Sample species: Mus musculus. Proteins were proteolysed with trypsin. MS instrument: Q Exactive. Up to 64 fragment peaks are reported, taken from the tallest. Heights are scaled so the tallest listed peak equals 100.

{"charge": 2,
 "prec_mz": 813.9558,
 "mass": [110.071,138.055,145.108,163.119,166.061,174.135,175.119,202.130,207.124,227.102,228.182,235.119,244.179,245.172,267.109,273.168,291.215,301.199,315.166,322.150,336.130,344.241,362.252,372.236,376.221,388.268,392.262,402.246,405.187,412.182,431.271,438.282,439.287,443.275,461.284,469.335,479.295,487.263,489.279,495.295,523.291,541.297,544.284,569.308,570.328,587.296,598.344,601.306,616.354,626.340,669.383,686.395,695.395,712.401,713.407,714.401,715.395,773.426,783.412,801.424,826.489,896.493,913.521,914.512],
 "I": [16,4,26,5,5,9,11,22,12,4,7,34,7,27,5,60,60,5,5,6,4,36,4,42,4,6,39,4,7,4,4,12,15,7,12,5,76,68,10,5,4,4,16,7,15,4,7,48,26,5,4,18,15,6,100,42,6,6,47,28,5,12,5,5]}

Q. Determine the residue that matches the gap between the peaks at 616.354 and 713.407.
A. The observed gap, 97.053, agrees with the residue mass of proline (P), 97.053.

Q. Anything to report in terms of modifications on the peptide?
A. Yes, as follows: an iTRAQ 4-plex tag on the N-terminus and an iTRAQ 4-plex tag on K14.

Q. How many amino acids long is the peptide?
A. A total of 14 residues.

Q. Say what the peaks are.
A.
110.071,immonium H
145.108,intact tag
174.135,a1
202.130,b1
207.124,PH-28 internal
235.119,PH internal
245.172,a2
273.168,b2
291.215,y1
315.166,GGLS internal
322.150,PHS internal
344.241,a3
372.236,b3
392.262,y2
461.284,y3-18
479.295,y3
487.263,b4
544.284,b5
598.344,y4-18
601.306,b6
616.354,y4
695.395,y5-18
713.407,y5
773.426,a8
783.412,b8-18
801.424,b8
826.489,y6
896.493,b9-18
913.521,y7
914.512,b9

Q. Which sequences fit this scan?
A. [iTRAQ4plex]-GAVDGGLSIPHSTK[iTRAQ4plex]
Estimated confidence: near certain

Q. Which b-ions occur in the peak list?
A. b1, b2, b3, b4, b5, b6, b8 and b9.

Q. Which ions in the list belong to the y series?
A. y1, y2, y3, y4, y5, y6 and y7.

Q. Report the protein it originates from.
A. Large ribosomal subunit protein uL18 (Rpl5, P47962), residues 165 to 178.